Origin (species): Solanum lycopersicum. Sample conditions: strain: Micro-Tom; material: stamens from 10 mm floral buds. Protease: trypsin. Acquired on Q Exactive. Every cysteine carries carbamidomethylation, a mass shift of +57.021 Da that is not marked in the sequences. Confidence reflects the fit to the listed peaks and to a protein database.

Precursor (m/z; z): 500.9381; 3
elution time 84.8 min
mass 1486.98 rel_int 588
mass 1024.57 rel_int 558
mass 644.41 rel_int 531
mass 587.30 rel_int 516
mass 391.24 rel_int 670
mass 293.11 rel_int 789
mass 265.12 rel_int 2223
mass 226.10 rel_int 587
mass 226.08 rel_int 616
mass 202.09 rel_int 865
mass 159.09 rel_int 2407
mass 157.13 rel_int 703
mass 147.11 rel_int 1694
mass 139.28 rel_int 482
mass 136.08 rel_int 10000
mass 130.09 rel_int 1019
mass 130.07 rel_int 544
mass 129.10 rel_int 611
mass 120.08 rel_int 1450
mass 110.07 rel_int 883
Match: YEALGWHVIWVK
P(correct): 0.90
Mods: none | Molecular formula: C75H105N17O16 | Calculated monoisotopic mass: 1499.7925 Da | Precursor mass error: -0.0 ppm | Explained intensity: 77% | Backbone bonds with an ion: 5 of 11 | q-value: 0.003 | Residues whose order the peaks leave open: Y1-E2, A3-L4, G5-W6, V8-V11
Assignments:
110.07,immonium H
129.10,y1-H2O
130.09,y1-NH3
136.08,immonium Y
147.11,y1
159.09,immonium W
265.12,a2
293.11,b2
391.24,y6^2+
644.41,y5
1024.57,y8